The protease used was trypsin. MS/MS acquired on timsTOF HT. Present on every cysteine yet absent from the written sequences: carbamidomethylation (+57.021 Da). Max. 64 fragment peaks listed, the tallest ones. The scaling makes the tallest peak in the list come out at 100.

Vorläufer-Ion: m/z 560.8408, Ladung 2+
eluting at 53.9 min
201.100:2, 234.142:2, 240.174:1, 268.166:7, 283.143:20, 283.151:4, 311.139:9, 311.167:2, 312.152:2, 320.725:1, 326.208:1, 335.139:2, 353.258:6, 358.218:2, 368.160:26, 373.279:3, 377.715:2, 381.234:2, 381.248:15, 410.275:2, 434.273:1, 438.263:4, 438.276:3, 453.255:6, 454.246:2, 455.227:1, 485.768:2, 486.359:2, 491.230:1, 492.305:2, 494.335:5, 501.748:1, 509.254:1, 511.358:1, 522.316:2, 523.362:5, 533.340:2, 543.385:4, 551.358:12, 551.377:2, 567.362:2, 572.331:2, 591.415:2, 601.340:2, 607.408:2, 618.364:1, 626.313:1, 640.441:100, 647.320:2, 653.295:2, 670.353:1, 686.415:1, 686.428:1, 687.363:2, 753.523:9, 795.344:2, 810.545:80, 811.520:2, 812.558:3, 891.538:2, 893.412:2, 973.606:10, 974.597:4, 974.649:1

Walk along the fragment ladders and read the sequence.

The precursor ion (m/z 560.8408, charge 2+) has a neutral mass of 1119.667 Da.

Take water plus a proton (19.018) as the start and read the y series from the C-terminus:
y(n) 373.279: +354.261 = a stretch that the mass alone does not identify
y(n) 486.359: +113.080 = L/I
y(n) 543.385: +57.026 = G
y(n) 640.441: +97.056 = P
y(n) 753.523: +113.082 = L/I
y(n) 810.545: +57.022 = G
y(n) 973.606: +163.061 = Y
Gap from the last y ion to MH+: 147.07 = F

b ions in order from the N-terminus, measured from a proton (1.007):
b2 311.139: +310.132 = a gap that may be F + Y (this step gives no order)
b3 368.160: +57.021 = G

From these steps alone: FYGLPGL<gap 354.261>. Mass does not tell L from I, so L stands for either.

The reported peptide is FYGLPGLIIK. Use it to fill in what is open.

354.261 Da is IIK, whose residues add up to 354.263.
Whole peptide: calculated 1119.669 Da, measured 1119.667.

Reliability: confident, 99%
Fragment ions:
internal GLP	268.166
a2+	283.143
b2+	311.139
y6++	320.725
b3+	368.160
y3+	373.279
internal LPGL	381.248
y4+	486.359
internal PGLII	494.335
y5+	543.385
y6+	640.441
y7+	753.523
y8+	810.545
y9+	973.606